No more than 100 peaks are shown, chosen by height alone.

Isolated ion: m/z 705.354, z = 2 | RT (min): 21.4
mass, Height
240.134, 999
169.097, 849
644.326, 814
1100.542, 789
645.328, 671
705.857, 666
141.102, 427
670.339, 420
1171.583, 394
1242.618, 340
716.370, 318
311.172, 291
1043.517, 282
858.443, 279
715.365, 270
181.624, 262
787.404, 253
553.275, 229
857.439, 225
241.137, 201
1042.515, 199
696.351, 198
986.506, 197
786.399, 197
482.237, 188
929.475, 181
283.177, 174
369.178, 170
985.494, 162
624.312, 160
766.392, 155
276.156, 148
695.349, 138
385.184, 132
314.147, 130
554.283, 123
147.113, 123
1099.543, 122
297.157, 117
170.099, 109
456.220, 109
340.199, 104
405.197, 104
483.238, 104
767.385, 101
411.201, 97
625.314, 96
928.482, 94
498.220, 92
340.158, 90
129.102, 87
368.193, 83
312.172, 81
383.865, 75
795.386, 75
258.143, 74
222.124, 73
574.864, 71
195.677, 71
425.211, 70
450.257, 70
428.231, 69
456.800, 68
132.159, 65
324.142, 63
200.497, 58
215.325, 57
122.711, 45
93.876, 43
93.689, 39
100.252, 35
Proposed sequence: APAAGGGAAAAPAAEEK
Estimated probability: 99%
Explained intensity: 60% | Cleavages seen: 13 of 16 | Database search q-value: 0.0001 | Neutral mass: 1408.693 Da | Residues the ladder does not order: A1-P2, P12-A14
Fragment assignments:
147.113	y1
276.156	y2
405.197	y3
644.326	y6
715.365	y7
786.399	y8
857.439	y9
928.482	y10
985.494	y11
1042.515	y12
1099.543	y13
169.097	b2
240.134	b3
311.172	b4
368.193	b5
425.211	b6
482.237	b7
553.275	b8
624.312	b9
695.349	b10
766.392	b11
129.102	y1-H2O
258.143	y2-H2O
222.124	b3-H2O
141.102	a2
283.177	a4
340.199	a5
696.351	precursor-H2O 2+
297.157	internal-PAAG
369.178	internal-PAAE
411.201	internal-PAAGGG
498.220	internal-PAAEE
170.099	b2 iso1
241.137	b3 iso1
312.172	b4 iso1
483.238	b7 iso1
554.283	b8 iso1
625.314	b9 iso1
645.328	y6 iso1

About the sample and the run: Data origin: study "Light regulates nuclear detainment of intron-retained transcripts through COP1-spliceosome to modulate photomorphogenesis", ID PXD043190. The sample material stems from Arabidopsis thaliana. Sample details: genotype: DCS1 overexpression (YFP tag); treatment: immunoprecipitation bait DCS1 (YFP tag). Cleaved with trypsin. Fragmentation by HCD; spectra measured on Orbitrap Fusion.